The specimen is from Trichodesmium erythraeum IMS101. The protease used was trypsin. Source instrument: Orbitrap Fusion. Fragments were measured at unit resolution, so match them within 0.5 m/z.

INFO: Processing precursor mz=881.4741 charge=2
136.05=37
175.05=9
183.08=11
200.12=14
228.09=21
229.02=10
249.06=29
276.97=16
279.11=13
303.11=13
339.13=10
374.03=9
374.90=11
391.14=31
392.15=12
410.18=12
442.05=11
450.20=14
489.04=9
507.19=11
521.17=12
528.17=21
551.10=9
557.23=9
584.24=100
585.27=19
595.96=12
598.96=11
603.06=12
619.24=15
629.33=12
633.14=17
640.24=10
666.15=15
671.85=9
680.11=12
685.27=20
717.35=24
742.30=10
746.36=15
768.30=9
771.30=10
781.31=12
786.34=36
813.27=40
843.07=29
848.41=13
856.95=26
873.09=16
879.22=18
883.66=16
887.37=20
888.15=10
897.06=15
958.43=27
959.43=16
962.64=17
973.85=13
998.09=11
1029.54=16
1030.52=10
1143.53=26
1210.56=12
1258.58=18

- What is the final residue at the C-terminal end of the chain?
  Lysine (K)

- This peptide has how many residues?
  The peptide is 17 residues long.

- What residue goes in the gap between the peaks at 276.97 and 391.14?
  Delta = 114.17; match: asparagine (N) (residue mass 114.04).

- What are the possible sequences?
  YINLDNAATTTPLAGVK
ID confidence: 99%

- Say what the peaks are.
  y2-H2O	228.09
a2	249.06
b2	276.97
y3	303.11
b3-NH3 or y4	374.03
b3	391.14
y6	584.24
y6+i	585.27
b5	619.24
y7	685.27
y8-H2O	768.30
y8	786.34
y9	887.37
y10	958.43
y10+i	959.43
y11	1029.54
y11+i	1030.52
y12	1143.53
y13	1258.58

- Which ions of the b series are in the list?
  b2, b3 and b5.

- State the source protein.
  Aminotransferase, class V (Tery_0201, Q119Y4), residues 35 to 51.

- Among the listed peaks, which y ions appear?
  y3, y6, y7, y8, y9, y10, y11, y12 and y13.